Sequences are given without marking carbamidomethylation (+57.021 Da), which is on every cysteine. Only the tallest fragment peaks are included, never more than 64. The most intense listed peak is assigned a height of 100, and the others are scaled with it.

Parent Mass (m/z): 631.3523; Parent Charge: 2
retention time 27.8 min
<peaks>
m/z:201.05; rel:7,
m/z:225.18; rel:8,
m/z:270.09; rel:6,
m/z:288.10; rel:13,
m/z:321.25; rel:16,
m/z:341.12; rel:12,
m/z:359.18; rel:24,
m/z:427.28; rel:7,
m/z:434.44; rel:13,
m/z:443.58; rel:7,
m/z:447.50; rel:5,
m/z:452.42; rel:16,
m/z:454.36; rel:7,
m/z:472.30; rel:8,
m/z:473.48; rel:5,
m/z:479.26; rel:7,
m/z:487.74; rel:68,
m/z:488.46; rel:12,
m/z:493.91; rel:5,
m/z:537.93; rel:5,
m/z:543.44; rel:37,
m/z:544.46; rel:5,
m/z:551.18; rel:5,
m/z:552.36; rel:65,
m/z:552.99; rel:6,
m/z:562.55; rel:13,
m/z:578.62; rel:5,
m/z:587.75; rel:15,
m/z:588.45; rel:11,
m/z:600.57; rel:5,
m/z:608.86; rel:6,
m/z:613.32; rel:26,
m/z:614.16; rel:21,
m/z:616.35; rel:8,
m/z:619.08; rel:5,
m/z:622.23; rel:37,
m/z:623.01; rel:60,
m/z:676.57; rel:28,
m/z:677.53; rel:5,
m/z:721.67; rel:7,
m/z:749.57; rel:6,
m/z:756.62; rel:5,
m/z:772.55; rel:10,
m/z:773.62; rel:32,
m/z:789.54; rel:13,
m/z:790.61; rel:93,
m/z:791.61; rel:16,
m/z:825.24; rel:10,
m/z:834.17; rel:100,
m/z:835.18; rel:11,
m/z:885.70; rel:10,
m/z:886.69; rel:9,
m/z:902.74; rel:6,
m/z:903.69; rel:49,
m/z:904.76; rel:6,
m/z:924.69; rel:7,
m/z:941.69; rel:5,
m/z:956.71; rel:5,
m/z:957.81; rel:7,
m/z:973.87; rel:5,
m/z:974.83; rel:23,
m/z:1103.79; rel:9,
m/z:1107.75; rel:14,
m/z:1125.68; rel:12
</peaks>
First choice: SAEALNNQIR(+10.01)K(+8.01) (prob. 99%)
Mods: a heavy SILAC label on R10 and a heavy SILAC label on K11
Chemical formula: C39[13C]12H90N12[15N]6O18
Monoisotopic mass: 1260.6905 Da
Explained intensity: 56%
Backbone bonds with an ion: 9 of 10
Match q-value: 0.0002
Protein: Glucose-6-phosphate 1-dehydrogenase (zwf, A0A0H3KGM7)
Precursor neutral mass: 1260.690 Da
Residues the ladder does not order: S1-A2
Fragment annotation: 270.09: b3-H2O, 288.10: b3, 321.25: y2, 359.18: b4, 434.44: y3, 452.42: y7²⁺, 454.36: b5-H2O, 472.30: b5, 487.74: y8²⁺, 543.44: y9-H2O²⁺, 552.36: y9²⁺, 562.55: y4, 622.23: parent-H2O²⁺, 676.57: y5, 677.53: y5 13C, 772.55: y6-H2O, 790.61: y6, 791.61: y6 13C, 885.70: y7-H2O, 903.69: y7, 904.76: y7 13C, 924.69: b9-NH3, 941.69: b9, 956.71: y8-H2O, 974.83: y8, 1103.79: y9, 1107.75: b10

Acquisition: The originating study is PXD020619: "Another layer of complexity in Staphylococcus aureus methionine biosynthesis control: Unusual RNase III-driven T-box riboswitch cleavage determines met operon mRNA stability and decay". Organism(s): Staphylococcus aureus subsp. aureus str. Newman. Cleaved with trypsin. Dissociation method: CID. Low-resolution MS/MS; allow 0.5 m/z on fragment masses.